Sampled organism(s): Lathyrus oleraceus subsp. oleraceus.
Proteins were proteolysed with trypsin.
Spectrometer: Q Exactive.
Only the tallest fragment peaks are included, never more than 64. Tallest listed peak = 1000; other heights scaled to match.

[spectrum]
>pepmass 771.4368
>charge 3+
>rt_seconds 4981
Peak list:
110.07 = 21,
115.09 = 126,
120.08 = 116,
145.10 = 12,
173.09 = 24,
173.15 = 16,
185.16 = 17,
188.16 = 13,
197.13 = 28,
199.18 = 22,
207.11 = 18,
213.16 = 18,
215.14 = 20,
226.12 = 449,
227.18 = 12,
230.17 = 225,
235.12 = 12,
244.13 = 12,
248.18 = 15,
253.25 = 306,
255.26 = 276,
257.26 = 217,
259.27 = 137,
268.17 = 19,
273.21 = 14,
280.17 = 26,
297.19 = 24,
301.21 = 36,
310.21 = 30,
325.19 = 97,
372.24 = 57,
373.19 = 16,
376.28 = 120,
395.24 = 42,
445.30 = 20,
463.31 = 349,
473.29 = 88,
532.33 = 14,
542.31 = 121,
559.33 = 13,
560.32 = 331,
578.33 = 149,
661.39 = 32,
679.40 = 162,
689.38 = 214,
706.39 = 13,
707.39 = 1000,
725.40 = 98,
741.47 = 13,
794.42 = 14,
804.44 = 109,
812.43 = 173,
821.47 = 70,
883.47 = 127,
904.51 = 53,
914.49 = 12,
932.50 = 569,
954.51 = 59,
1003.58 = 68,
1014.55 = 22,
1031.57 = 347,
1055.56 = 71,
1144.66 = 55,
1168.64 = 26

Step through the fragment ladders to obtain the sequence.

Precursor (3+) at m/z 771.4368: neutral mass 2311.289 Da.

y-ion ladder, read starting at the C-terminus, from H2O plus a proton (19.018):
y1 376.28: +357.26 = K(+229.16)
y2 463.31: +87.03 = S
y3 578.33: +115.02 = D
y4 725.40: +147.07 = F
y5 812.43: +87.03 = S
y6 883.47: +71.04 = A
y7 954.51: +71.04 = A
y8 1055.56: +101.05 = T
y9 1168.64: +113.08 = L/I
From the last y ion up to MH+: 1143.66 = residues left unassigned

The b ions, taken from the N-terminus, build up from a proton (1.007):
b1 301.21: +300.20 = A with the terminal +229.16
b2 372.24: +71.03 = A
b3 473.29: +101.05 = T
b4 560.32: +87.03 = S
b5 707.39: +147.07 = F
b6 804.44: +97.05 = P
b7 932.50: +128.06 = Q
b8 1031.57: +99.07 = V
b9 1144.66: +113.09 = L/I

The matched sequence, (tmt)-AATSFPQVILTAASFDSK(tmt), has a theoretical mass of 2311.283 Da. The ladders do not distinguish L from I.

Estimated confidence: confident, 99%
Peaks accounted for:
imm(F): 120.08
int(AT-CO): 145.10
int(AT): 173.09
int(VI-CO): 185.16
int(LT-H2O): 197.13
int(IL-CO): 199.18
int(VI): 213.16
int(LT): 215.14
int(PQ): 226.12
int(IL): 227.18
cleaved tag: 230.17
int(TAA): 244.13
a1: 273.21
b1: 301.21
int(PQV): 325.19
b2: 372.24
int(FPQ): 373.19
y1: 376.28
a3: 445.30
y2: 463.31
b3: 473.29
a4: 532.33
b4-H2O: 542.31
b4: 560.32
y3: 578.33
a5: 679.40
b5-H2O: 689.38
b5: 707.39
y4: 725.40
y5-H2O: 794.42
b6: 804.44
y5: 812.43
y6: 883.47
a7: 904.51
b7-H2O: 914.49
b7: 932.50
y7: 954.51
a8: 1003.58
b8-NH3: 1014.55
b8: 1031.57
y8: 1055.56
b9: 1144.66
y9: 1168.64